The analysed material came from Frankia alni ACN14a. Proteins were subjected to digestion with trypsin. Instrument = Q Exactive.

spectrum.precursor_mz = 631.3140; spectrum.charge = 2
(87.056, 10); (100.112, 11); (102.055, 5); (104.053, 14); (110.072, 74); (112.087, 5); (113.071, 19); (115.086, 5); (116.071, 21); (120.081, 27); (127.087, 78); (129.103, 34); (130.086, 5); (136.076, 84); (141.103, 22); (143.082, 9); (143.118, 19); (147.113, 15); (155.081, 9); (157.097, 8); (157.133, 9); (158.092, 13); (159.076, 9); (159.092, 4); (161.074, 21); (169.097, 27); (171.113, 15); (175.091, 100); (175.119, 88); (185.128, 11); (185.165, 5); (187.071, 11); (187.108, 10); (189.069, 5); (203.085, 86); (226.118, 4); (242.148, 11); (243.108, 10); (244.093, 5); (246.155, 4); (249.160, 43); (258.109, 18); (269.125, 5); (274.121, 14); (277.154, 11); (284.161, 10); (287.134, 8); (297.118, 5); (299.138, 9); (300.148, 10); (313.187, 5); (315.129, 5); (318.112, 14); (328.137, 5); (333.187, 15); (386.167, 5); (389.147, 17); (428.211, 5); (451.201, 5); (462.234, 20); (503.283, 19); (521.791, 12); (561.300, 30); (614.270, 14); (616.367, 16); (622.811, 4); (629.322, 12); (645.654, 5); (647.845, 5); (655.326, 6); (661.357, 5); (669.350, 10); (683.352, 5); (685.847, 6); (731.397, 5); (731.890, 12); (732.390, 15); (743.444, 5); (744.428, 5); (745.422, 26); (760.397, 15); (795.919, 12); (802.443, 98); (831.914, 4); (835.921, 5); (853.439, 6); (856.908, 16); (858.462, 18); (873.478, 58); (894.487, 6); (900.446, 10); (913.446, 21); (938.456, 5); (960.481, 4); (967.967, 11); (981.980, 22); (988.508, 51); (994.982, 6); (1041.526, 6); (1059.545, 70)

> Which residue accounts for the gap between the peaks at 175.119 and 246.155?
Difference 71.036, in line with alanine (A) (residue mass 71.037).

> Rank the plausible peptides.
AMADAGIAVESAR
Confidence: secure

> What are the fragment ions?
102.055: immonium E, 104.053: immonium M, 112.087: immonium R-NH3, 158.092: y1-NH3, 175.091: a2, 175.119: y1, 203.085: b2, 242.148: AGI internal, 244.093: DAG internal, 246.155: y2, 258.109: ADA internal, 274.121: b3, 313.187: AGIA internal, 315.129: ADAG internal, 318.112: MAD internal, 333.187: y3, 389.147: b4, 462.234: y4, 561.300: y5, 745.422: y7, 802.443: y8, 873.478: y9, 988.508: y10, 1041.526: y11-H2O, 1059.545: y11

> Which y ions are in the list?
y1, y2, y3, y4, y5, y7, y8, y9, y10 and y11.

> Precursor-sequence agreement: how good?
The computed m/z is 631.3139; the error is therefore +0.2 ppm.

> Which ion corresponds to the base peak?
m/z 175.091 is assigned as a2, that is, the first 2 residues (AM), charge 1+, minus CO.